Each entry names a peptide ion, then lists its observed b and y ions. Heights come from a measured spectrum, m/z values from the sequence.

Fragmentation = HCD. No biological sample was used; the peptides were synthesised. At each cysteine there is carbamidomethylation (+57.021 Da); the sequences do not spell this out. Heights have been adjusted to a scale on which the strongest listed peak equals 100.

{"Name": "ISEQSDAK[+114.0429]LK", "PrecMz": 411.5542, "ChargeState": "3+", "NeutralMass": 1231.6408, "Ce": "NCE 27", "MZ": [147.113,201.123,251.671,260.197,287.190,330.166,344.703,388.219,452.248,458.225,502.335,516.770,545.257,560.286,573.372,660.284,688.399,731.321,775.431,903.489,973.458], "rel": [39,34,2,73,7,7,3,4,21,25,87,3,6,29,100,15,54,3,98,36,3], "annotation": ["y1","b2","y3 2+","y2","y4 2+","b3","y5 2+","y6 2+","y7 2+","b4","y3","y8 2+","b5","y9 2+","y4","b6","y5","b7","y6","y7","b8"]}

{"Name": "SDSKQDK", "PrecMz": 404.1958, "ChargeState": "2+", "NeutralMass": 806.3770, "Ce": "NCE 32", "MZ": [147.113,203.066,259.650,262.140,290.098,303.166,360.680,390.198,418.193,518.293,546.252,605.325,720.352], "rel": [63,62,5,20,3,91,31,43,3,27,4,100,29], "annotation": ["y1","b2","y4 2+","y2","b3","y5 2+","y6 2+","y3","b4","y4","b5","y5","y6"]}

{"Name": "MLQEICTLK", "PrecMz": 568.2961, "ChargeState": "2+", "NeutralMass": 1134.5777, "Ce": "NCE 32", "MZ": [147.113,245.132,260.197,317.683,361.245,373.190,446.234,502.233,502.776,521.275,634.359,763.402,891.460,1004.544], "rel": [28,37,13,3,21,12,6,6,5,55,42,72,100,27], "annotation": ["y1","b2","y2","y5 2+","y3","b3","y7 2+","b4","y8 2+","y4","y5","y6","y7","y8"]}

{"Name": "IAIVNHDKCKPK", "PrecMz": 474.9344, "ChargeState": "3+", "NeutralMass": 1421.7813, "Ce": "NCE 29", "MZ": [147.113,185.128,244.166,372.261,513.761,532.291,563.295,619.837,655.356,775.413,1026.515,1125.583], "rel": [2,14,16,1,37,2,30,51,100,2,8,2], "annotation": ["y1","b2","y2","y3","y8 2+","y4","y9 2+","y10 2+","y11 2+","y6","y8","y9"]}

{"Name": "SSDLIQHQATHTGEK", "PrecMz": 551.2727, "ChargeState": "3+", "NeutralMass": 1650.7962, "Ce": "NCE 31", "MZ": [147.113,175.071,276.155,286.145,290.098,333.177,336.669,403.182,434.225,436.217,504.746,516.266,568.776,571.283,625.318,672.331,681.860,739.373,743.368,753.353,782.889,871.427,1008.486,1136.544], "rel": [6,33,2,2,43,10,2,16,16,2,37,5,20,11,60,13,45,100,19,3,33,17,20,5], "annotation": ["y1","b2","y2","y5 2+","b3","y3","y6 2+","b4","y4","y8 2+","y9 2+","b5","y10 2+","y5","y11 2+","y6","y12 2+","y13 2+","y7","b14 2+","y14 2+","y8","y9","y10"]}

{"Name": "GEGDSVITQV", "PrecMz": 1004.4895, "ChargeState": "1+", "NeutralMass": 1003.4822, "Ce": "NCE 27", "MZ": [187.071,244.093,246.145,347.193,359.120,446.152,460.277,545.220,559.345,646.377,658.304,759.352,818.425,887.411], "rel": [5,2,29,33,32,11,48,77,8,3,100,60,7,52], "annotation": ["b2","b3","y2","y3","b4","b5","y4","b6","y5","y6","b7","b8","y8","b9"]}

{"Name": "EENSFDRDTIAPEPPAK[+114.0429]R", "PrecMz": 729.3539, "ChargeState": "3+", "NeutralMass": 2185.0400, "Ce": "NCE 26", "MZ": [175.119,259.092,293.177,341.703,373.135,454.751,490.270,547.723,585.347,604.265,639.784,682.399,688.310,732.900,752.831,790.413,811.442,863.947,907.463,908.495,964.485,979.532,993.391,1094.438,1207.523,1278.560,1504.655], "rel": [1,4,2,100,1,67,21,11,17,7,8,99,2,1,2,2,9,3,4,82,8,11,2,13,16,52,7], "annotation": ["y1","b2","y4 2+","y5 2+","b3","y7 2+","y8 2+","b9 2+","y4","b10 2+","b11 2+","y5","b12 2+","y12 2+","b13 2+","y13 2+","y6","y14 2+","y15 2+","y7","y16 2+","y8","b8","b9","b10","b11","b13"]}

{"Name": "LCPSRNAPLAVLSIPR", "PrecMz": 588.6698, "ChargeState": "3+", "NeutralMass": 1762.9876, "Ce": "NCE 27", "MZ": [272.172,274.122,385.256,400.198,448.724,472.288,483.311,505.266,540.785,585.372,590.319,684.440,745.944,755.477,799.388,825.959,868.561,965.614,1009.525,1080.562,1179.630], "rel": [2,16,3,1,2,14,2,2,9,15,4,7,100,7,4,2,1,2,2,3,1], "annotation": ["y2","b2","y3","b7 2+","b8 2+","y4","y9 2+","b9 2+","b10 2+","y5","b11 2+","y6","y14 2+","y7","b7","y15 2+","y8","y9","b9","b10","b11"]}

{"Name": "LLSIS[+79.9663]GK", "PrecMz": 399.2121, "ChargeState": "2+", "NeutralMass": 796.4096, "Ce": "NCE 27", "MZ": [147.113,204.134,227.175,314.207,342.670,371.133,484.217,571.249,684.333], "rel": [13,16,48,3,2,7,2,100,31], "annotation": ["y1","y2","b2","b3","y6 2+","y3","y4","y5","y6"]}

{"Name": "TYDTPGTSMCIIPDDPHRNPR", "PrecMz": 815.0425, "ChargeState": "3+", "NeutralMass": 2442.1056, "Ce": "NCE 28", "MZ": [175.119,265.118,380.145,388.717,446.231,481.193,552.271,745.370,776.427,810.890,854.406,891.454,904.930,933.441,981.967,1032.491,1090.005], "rel": [1,15,17,11,5,13,7,4,19,4,9,4,4,12,100,15,39], "annotation": ["y1","b2","b3","y6 2+","y7 2+","b4","y9 2+","y12 2+","y6","y13 2+","y14 2+","y7","y15 2+","y16 2+","y17 2+","y18 2+","y19 2+"]}

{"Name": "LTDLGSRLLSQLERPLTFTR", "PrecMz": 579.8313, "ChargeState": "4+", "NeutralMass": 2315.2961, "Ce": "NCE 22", "MZ": [215.139,330.166,428.748,443.250,485.290,510.285,566.827,606.351,625.358,630.857,663.053,674.373,701.395,730.915,735.078,856.489], "rel": [13,4,1,2,1,1,2,2,31,1,12,8,100,2,40,1], "annotation": ["b2","b3","b8 2+","b4","b9 2+","y8 2+","y9 2+","y15 3+","y16 3+","y10 2+","y17 3+","y11 2+","y18 3+","y12 2+","y19 3+","b8"]}